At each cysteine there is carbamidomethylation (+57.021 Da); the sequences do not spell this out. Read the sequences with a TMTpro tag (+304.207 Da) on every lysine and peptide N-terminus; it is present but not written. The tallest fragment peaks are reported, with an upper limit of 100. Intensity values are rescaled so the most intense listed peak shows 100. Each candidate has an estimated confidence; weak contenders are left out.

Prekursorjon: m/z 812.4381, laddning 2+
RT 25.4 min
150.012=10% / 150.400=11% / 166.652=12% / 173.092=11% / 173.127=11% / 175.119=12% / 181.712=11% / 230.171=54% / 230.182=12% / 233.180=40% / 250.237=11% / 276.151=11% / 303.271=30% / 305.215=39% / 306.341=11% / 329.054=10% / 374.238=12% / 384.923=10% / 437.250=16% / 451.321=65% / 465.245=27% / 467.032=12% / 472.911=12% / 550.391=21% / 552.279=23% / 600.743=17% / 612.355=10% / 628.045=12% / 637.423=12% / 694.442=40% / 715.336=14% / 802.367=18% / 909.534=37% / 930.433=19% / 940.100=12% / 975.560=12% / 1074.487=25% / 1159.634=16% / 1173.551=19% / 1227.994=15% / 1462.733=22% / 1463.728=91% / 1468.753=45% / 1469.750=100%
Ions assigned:
451.321,y1 +K
550.391,y2 +V
637.423,y3 +S
694.442,y4 +G
909.534,y6 +SQ
1159.634,y8 +SY
465.245,b1 +C
552.279,b2 +S
715.336,b3 +Y
802.367,b4 +S
930.433,b5 +Q
1074.487,b7 +GS
1173.551,b8 +V
437.250,a1
305.215,whole tag
Ranking:
* CSYSQGSVK (confidence 99%)
Calculated monoisotopic mass: 1622.8583 Da; Precursor mass error: +2.0 ppm; Matched intensity: 38%; Bond coverage: 8 of 8; From protein: Putative E3 ubiquitin-protein ligase UBR7 (UBR7, Q8N806); Residues: 46-54; Organism: Homo sapiens; Order not fixed by the main ion series: none

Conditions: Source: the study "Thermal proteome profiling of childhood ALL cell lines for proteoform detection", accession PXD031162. Sample organism: Homo sapiens. Sample details: material: cells; health: childhood B cell precursor acute lymphoblastic leukemia; extract: soluble protein after heat treatment; fraction: 56. Digestion protease: trypsin. The mass spectrometer used was Q Exactive HF, with HCD as the fragmentation method.